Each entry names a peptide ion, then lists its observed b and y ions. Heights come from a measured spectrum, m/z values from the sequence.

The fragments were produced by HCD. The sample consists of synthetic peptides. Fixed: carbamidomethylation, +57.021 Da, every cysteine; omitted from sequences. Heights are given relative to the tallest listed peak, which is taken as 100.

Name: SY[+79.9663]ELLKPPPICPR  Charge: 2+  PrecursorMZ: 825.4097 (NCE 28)
1077.624 6.0 [y9], 964.540 12.0 [y8], 836.445 100.0 [y7], 814.375 1.0 [b6], 739.392 3.0 [y6],
686.280 15.0 [b5], 573.196 39.0 [b4], 482.773 2.0 [y8++], 460.112 23.0 [b3], 432.202 1.0 [y3],
331.069 5.0 [b2], 272.172 1.0 [y2], 175.119 3.0 [y1]

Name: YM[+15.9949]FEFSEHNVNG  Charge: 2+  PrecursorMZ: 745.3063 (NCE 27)
1300.530 16.1 [b10], 1201.462 7.1 [b9], 1179.506 85.7 [y10], 1032.438 23.2 [y9], 903.396 26.8 [y8],
756.327 25.0 [y7], 707.790 8.9 [b11++], 663.775 3.6 [y11++], 650.769 16.1 [b10++], 601.235 33.9 [b9++],
590.257 5.4 [y10++], 587.217 21.4 [b4], 544.213 7.1 [b8++], 540.253 14.3 [y5], 458.174 21.4 [b3],
311.106 100.0 [b2], 190.082 28.6 [y2]

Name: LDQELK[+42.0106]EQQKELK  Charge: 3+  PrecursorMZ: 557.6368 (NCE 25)
902.494 2.0 [y7], 779.410 100.0 [y12++], 721.896 83.0 [y11++], 706.357 3.0 [b11++], 657.867 34.0 [y10++],
593.346 27.0 [y9++], 536.803 12.0 [y8++], 486.219 4.0 [b4], 451.751 5.0 [y7++], 357.177 5.0 [b3],
260.197 7.0 [y2], 229.118 19.0 [b2], 147.113 3.0 [y1]

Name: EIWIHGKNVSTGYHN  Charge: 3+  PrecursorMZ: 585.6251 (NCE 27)
1076.512 6.0 [y10], 891.396 6.0 [y8], 813.413 6.0 [y14++], 811.907 8.0 [b14++], 777.353 12.0 [y7],
756.871 100.0 [y13++], 678.284 57.0 [y6], 663.831 24.0 [y12++], 607.289 78.0 [y11++], 591.252 29.0 [y5],
539.296 11.0 [b9++], 538.760 25.0 [y10++], 490.204 9.0 [y4], 489.761 4.0 [b8++], 429.213 15.0 [b3],
270.120 12.0 [y2], 243.134 11.0 [b2], 133.061 31.0 [y1]

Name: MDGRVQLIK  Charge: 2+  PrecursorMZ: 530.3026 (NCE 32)
928.557 7.0 [y8], 913.492 36.0 [b8], 813.531 4.0 [y7], 800.408 69.0 [b7], 687.324 27.0 [b6],
600.408 2.0 [y5], 559.266 2.0 [b5], 501.340 1.0 [y4], 464.782 4.0 [y8++], 460.197 4.0 [b4],
457.250 1.0 [b8++], 407.269 100.0 [y7++], 400.708 15.0 [b7++], 373.281 5.0 [y3], 344.166 19.0 [b6++],
260.197 21.0 [y2], 247.075 5.0 [b2], 147.113 59.0 [y1]

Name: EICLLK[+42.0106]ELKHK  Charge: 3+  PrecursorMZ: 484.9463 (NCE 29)
937.583 14.0 [y7], 824.499 20.0 [y6], 799.438 3.0 [b6], 662.394 4.0 [y10++], 654.393 14.0 [y5],
605.852 100.0 [y9++], 525.837 58.0 [y8++], 525.351 6.0 [y4], 469.295 58.0 [y7++], 412.753 24.0 [y6++],
412.267 5.0 [y3], 284.172 14.0 [y2], 263.179 1.0 [y4++], 243.134 4.0 [b2], 147.113 11.0 [y1]